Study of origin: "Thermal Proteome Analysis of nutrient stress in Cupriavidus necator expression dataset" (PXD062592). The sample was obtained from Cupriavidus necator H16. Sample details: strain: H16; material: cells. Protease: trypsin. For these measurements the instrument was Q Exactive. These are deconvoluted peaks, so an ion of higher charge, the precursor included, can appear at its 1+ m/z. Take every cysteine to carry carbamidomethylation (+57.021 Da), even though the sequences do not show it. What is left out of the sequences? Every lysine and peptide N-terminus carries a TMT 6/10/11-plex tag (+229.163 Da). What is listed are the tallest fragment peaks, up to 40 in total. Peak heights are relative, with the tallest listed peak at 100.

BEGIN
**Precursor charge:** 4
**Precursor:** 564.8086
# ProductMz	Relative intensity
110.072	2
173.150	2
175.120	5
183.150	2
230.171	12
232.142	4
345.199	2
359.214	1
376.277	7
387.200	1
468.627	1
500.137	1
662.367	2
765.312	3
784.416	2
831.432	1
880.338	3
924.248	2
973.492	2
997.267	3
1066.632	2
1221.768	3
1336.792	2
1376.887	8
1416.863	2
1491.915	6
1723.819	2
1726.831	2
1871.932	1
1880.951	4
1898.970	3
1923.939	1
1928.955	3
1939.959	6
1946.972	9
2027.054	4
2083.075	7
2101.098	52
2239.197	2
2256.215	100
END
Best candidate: EMCDDKKGNDK (prob. 90%)
Precursor mass error: -0.4 ppm; Intensity explained: 53%; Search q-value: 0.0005; Protein: Conserved hypothetical periplasmic protein (H16_B0584, Q0K3P3); Location: 116-126; Taxon: Cupriavidus necator; Neutral mass: 2255.205 Da
Ions assigned: 230.171 -> cleaved tag | 359.214 -> b1 | 376.277 -> y1 | 662.367 -> y4 | 765.312 -> b4 | 880.338 -> b5 | 1376.887 -> y6 | 1491.915 -> y7 | 1880.951 -> b10 | 2256.215 -> precursor